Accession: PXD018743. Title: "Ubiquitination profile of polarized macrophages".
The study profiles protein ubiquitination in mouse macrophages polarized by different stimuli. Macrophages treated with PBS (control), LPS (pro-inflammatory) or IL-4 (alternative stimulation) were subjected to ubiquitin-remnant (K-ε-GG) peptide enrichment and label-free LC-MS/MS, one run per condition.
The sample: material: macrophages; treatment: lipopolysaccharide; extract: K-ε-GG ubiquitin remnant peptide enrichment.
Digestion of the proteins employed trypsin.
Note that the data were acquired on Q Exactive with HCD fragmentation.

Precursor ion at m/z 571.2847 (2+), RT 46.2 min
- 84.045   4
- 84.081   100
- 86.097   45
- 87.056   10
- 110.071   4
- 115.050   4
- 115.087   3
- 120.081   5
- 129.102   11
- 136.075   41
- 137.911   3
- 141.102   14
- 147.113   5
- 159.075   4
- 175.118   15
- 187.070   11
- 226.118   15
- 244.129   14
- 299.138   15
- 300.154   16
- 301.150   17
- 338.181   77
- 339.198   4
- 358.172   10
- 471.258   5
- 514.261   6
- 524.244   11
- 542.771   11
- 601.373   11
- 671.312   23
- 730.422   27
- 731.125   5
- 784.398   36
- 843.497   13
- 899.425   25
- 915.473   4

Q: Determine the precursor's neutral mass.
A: With 1.00728 as the proton mass, (m/z − 1.00728) × 2 = 1140.555 Da.

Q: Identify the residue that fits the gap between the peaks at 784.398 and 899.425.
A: It works out to 115.027, which fits aspartate (D) (residue mass 115.027).

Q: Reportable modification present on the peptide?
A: Yes, list a diglycine remnant of ubiquitin on K1.

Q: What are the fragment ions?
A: 175.118 (y1 +R), 338.181 (y2 +Y), 524.244 (y4 +AD), 671.312 (y5 +F), 784.398 (y6 +L), 899.425 (y7 +D), 358.172 (b2 +K(gg)D), 471.258 (b3 +L), 301.150 (b4-NH3++), 159.075 (internal AD-CO), 187.070 (internal AD), 86.097 (immonium L/I), 120.081 (immonium F), 136.075 (immonium Y)

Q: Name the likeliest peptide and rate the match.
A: K(gg)DLFADYR - near certain

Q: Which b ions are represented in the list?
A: b2 and b3.

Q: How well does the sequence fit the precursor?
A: Referenced to the computed m/z of 571.2855, the error is -1.3 ppm.

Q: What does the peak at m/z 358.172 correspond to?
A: The peak at m/z 358.172 is the ion b2, which here means the first 2 residues (KD), charge 1+.

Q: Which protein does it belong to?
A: Schlafen family member 5 (Slfn5, Q8CBA2), residues 390 to 397; the same sequence is also encoded elsewhere (other genes: 2).